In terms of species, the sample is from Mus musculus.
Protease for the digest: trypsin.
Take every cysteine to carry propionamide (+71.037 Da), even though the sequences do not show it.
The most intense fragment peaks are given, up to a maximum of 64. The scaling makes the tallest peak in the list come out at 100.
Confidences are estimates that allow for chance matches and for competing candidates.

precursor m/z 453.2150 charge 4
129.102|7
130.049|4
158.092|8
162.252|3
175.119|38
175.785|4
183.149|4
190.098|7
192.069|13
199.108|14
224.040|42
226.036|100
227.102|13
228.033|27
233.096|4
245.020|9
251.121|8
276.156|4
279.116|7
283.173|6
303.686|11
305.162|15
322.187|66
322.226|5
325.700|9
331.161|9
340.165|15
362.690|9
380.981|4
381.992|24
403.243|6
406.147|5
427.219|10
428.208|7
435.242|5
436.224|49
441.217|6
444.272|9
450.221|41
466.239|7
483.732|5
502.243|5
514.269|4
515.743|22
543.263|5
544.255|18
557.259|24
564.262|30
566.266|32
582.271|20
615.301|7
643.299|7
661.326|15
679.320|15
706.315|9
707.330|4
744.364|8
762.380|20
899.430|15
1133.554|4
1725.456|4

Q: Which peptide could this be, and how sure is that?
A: FDRLETHMTPEMFR, almost certain, 99%

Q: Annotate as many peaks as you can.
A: [(322.187, "y2"), (450.221, "b7++"), (175.119, "y1"), (566.266, "b9++"), (564.262, "y4-H2O"), (557.259, "b9-H2O++"), (515.743, "b8++"), (582.271, "y4"), (762.380, "b6"), (305.162, "y2-NH3"), (899.430, "b7"), (679.320, "y5"), (340.165, "y5++"), (661.326, "b5"), (199.108, "internal-TP"), (227.102, "internal-PE"), (331.161, "y5-H2O++"), (251.121, "internal-MF-CO"), (744.364, "b6-H2O"), (158.092, "y1-NH3"), (279.116, "internal-MF"), (441.217, "b7-H2O++"), (514.269, "b4-H2O"), (233.096, "internal-MT")]